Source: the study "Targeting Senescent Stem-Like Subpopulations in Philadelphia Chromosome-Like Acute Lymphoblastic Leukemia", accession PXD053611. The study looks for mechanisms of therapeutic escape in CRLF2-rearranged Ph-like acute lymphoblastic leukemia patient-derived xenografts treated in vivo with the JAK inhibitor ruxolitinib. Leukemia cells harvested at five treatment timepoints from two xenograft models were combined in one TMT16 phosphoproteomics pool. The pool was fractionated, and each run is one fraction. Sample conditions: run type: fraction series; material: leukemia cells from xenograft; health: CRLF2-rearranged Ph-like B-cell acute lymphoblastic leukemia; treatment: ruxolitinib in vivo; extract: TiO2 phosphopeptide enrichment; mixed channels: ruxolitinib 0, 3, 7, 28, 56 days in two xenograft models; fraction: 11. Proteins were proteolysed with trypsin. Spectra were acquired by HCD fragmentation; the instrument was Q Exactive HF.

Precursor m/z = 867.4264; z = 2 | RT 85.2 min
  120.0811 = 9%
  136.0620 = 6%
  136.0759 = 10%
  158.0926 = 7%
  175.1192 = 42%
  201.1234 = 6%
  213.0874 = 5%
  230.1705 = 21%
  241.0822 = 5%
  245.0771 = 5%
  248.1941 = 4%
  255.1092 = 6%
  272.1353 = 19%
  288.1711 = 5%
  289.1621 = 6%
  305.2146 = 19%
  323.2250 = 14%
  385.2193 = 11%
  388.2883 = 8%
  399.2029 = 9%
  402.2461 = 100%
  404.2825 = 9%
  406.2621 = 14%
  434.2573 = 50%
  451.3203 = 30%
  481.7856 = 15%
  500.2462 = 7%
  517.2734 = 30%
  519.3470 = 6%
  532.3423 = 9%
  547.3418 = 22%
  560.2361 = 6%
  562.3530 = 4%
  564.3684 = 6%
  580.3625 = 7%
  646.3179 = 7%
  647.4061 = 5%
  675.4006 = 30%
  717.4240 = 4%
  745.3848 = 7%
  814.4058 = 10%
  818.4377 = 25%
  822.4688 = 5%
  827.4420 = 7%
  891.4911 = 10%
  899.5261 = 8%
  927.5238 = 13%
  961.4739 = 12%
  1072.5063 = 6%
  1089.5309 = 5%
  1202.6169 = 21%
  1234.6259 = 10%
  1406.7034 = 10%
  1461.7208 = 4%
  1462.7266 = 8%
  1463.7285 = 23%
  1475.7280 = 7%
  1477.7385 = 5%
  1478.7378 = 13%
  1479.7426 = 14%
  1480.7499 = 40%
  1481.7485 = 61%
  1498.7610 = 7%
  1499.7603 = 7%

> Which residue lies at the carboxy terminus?
It is arginine (R).

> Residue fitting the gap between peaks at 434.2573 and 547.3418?
Here the gap is 113.0845, a match for leucine or isoleucine (L/I) with its residue mass of 113.0841.

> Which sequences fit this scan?
(+304.21)-ELQFS(+79.97)VEDINR (0.99)

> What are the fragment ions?
120.0811 = immonium F, 158.0926 = y(1)-17, 175.1192 = y(1), 245.0771 = ED internal, 272.1353 = y(2)-17, 289.1621 = y(2), 305.2146 = whole tag, 385.2193 = y(3)-17, 402.2461 = y(3), 406.2621 = a(1), 434.2573 = b(1), 500.2462 = y(4)-17, 517.2734 = y(4), 519.3470 = a(2), 547.3418 = b(2), 646.3179 = y(5), 647.4061 = a(3), 675.4006 = b(3), 745.3848 = y(6), 814.4058 = y(7)-98, 818.4377 = parent-98^2, 822.4688 = b(4), 891.4911 = b(5)-98, 961.4739 = y(8)-98, 1089.5309 = y(9)-98, 1202.6169 = y(10)-98, 1234.6259 = b(8)-98